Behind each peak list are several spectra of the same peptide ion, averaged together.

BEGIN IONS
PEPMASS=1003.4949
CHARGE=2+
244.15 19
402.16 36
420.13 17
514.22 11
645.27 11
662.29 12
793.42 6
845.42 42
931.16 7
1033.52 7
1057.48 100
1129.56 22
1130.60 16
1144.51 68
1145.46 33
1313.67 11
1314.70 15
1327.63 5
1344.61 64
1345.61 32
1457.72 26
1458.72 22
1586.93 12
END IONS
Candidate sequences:
- GTNFEIEASPDASVADVKR (90%)
PTMs: none
Chemical formula: C85H136N24O32
Monoisotopic mass: 2004.9752 Da
Interpreted peaks: [(402.16, "y3 or b4-H2O"), (420.13, "b4"), (645.27, "b6-NH3"), (662.29, "b6"), (845.42, "y8"), (931.16, "b9-H2O"), (1057.48, "y10"), (1144.51, "y11"), (1145.46, "y11 isotope"), (1327.63, "y13-NH3"), (1344.61, "y13"), (1345.61, "y13 isotope"), (1457.72, "y14"), (1458.72, "y14 isotope"), (1586.93, "y15")]

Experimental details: The biological source of the sample is Zea mays. Fragmentation type: HCD. Expect fragment mass errors of up to 0.5 m/z.